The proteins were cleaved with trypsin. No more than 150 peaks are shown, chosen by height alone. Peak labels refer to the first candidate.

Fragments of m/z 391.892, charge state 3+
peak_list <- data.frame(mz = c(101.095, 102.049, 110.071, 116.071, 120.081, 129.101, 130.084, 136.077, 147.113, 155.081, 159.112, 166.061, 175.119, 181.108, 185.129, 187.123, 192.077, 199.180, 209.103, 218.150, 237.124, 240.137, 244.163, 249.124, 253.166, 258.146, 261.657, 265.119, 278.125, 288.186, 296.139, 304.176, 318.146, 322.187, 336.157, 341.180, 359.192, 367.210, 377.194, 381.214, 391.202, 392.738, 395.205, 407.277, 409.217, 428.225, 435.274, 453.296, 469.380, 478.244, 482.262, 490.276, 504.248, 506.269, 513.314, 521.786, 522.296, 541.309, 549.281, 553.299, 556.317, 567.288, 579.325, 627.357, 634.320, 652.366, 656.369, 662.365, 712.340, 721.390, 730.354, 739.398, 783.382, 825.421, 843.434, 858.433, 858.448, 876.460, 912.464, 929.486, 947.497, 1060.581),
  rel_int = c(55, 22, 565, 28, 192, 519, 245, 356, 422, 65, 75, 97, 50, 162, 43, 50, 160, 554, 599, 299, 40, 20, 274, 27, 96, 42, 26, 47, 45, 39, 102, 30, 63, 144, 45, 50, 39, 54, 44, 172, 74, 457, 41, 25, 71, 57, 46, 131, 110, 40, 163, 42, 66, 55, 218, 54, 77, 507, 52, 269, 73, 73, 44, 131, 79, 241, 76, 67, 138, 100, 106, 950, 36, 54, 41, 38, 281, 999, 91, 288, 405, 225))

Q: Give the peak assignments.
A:
- 876.460: y_8
- 739.398: y_7
- 209.103: int AH
- 110.071: Imm-H
- 199.180: a_2
- 129.101: y_1-H2O
- 147.113: y_1
- 947.497: y_9
- 136.077: Imm-Y
- 218.150: y_2
- 929.486: y_9-H2O
- 858.448: y_8-H2O
- 553.299: y_5
- 130.084: y_1-NH3
- 652.366: y_6
- 1060.581: y_10
- 381.214: y_3
- 482.262: y_4
- 181.108: int AH-CO
- 322.187: int IAH
- 721.390: y_7-H2O
- 409.217: int IAHS
- 318.146: int ATY-H2O
- 521.786: y_10-H2O++
- 265.119: int TY
- 435.274: b_4
- 336.157: int ATY
- 185.129: int IA
- 258.146: int SVA
- 395.205: int AHSV
- 237.124: int TY-CO
- 359.192: int SVAT
- 261.657: b_5++
- 407.277: a_4

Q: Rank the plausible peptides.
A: {"LIAHSVATYAK": 0.99}

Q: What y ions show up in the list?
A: y1, y2, y3, y4, y5, y6, y7, y8, y9 and y10.

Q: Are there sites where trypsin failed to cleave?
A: None present.

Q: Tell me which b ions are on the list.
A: b4 and b5.

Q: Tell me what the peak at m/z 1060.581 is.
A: Ion: y_10. m/z: 1060.581. Corresponds to the last 10 residues (IAHSVATYAK), charge 1+.